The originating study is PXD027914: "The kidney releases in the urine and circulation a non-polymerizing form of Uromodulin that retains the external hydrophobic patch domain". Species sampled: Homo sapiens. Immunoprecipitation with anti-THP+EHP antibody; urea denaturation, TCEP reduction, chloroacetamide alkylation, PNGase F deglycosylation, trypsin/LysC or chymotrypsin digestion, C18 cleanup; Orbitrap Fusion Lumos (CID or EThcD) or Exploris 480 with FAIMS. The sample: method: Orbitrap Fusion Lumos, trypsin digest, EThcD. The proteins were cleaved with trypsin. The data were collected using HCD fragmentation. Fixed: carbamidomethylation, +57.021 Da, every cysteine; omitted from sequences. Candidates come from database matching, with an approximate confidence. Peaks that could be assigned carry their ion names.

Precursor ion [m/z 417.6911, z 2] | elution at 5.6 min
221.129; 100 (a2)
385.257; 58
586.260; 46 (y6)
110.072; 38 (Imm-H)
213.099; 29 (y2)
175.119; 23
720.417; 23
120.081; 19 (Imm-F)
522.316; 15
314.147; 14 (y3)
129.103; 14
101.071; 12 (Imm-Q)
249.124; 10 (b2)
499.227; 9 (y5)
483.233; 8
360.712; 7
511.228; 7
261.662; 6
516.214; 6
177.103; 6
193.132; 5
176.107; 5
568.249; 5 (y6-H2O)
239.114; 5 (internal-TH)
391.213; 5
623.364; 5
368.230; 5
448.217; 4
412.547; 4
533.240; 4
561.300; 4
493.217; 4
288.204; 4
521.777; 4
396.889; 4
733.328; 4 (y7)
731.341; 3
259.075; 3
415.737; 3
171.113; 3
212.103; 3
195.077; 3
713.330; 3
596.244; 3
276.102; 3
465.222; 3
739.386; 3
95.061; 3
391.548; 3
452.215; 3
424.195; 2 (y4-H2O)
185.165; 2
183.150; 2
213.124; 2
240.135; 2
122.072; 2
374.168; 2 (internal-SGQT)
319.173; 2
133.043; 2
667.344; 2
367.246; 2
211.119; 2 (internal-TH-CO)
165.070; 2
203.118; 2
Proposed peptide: TFSGQTHG
P(correct): 98%
Molecular formula: C35H51N11O13
Monoisotopic mass: 833.3668 Da
Precursor mass error: +1.0 ppm
From protein: Carboxymethylenebutenolidase homolog (CMBL, Q96DG6)
Protein positions: 206-213
Protein's organism: Homo sapiens
Specificity: one end was not made by the enzyme
Order not shown by the fragments: G4-Q5, H7-G8